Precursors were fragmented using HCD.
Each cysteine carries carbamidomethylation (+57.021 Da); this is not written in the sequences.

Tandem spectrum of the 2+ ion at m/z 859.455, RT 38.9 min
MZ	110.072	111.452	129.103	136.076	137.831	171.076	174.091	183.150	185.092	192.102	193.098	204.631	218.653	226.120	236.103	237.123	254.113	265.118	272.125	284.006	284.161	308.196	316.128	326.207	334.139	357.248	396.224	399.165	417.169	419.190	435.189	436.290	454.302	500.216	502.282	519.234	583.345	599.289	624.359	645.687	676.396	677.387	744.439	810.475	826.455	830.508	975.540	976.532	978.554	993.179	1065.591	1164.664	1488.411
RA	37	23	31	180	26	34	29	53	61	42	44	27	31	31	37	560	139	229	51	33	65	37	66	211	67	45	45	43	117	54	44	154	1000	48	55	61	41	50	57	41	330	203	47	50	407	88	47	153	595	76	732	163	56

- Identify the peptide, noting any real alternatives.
  #1 TYSTTVSPAVQEPPLK	very strong, 99%

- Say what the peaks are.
  129.103 y1-H2O | 136.076 imm(Y) | 185.092 internal-SP | 237.123 a2 | 265.118 b2 | 284.161 internal-VSP | 308.196 internal-PPL | 334.139 b3-H2O | 357.248 y3 | 396.224 internal-PAVQ | 435.189 b4-H2O | 436.290 y4-H2O | 454.302 y4 | 583.345 y5 | 624.359 y12-H2O^2 | 810.475 y7 | 978.554 y9 | 1065.591 y10 | 1164.664 y11